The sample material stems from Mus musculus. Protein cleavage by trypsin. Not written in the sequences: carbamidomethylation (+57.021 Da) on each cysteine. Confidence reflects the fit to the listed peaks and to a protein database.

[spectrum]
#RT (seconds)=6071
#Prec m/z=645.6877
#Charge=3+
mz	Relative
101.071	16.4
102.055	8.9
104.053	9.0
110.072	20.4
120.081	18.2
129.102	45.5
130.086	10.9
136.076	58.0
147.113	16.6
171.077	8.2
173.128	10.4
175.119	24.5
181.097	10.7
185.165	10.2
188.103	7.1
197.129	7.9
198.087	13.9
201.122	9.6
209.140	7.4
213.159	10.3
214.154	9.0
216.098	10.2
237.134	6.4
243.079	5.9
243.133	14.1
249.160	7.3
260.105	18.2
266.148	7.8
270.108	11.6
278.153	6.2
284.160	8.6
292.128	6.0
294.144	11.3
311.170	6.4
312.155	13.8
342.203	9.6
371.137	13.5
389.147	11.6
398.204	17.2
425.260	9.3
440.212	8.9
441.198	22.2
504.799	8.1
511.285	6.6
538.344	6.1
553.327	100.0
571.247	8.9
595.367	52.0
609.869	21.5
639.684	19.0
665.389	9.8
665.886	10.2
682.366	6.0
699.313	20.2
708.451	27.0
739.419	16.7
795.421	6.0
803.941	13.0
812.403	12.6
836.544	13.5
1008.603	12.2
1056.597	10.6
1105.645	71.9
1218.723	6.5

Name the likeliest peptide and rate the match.
  QSIEMQLPGDKIGLHLR, secure, 99%

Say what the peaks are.
101.07,a1
102.06,immonium E
104.05,immonium M
110.07,immonium H
173.13,internal-SI-CO
175.12,y1
188.10,a2
198.09,b2-H2O
201.12,internal-SI
216.10,b2
243.13,internal-IE
260.11,internal-MQ
270.11,internal-PGD
311.17,b3-H2O
312.16,b3-NH3
371.14,internal-EMQ-H2O
389.15,internal-EMQ
398.20,internal-PGDK
425.26,y3
440.21,b4-H2O
441.20,b4-NH3
504.80,y9 2+
511.29,internal-PGDKI
538.34,y4
553.33,y10 2+
595.37,y5
609.87,y11 2+
639.68,parent-H2O 3+
665.39,y12-NH3 2+
665.89,y12-NH3 2+ isotope
699.31,b6-H2O
708.45,y6
739.42,y13 2+
795.42,y14-NH3 2+
803.94,y14 2+
812.40,b7-H2O
836.54,y7
1008.60,y9
1105.65,y10
1218.72,y11

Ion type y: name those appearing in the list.
y1, y3, y4, y5, y6, y7, y9, y10, y11, y13 and y14.

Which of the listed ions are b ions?
b2.

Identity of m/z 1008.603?
The peak at m/z 1008.603 comes from y9, that is, the last 9 residues (GDKIGLHLR), charge 1+.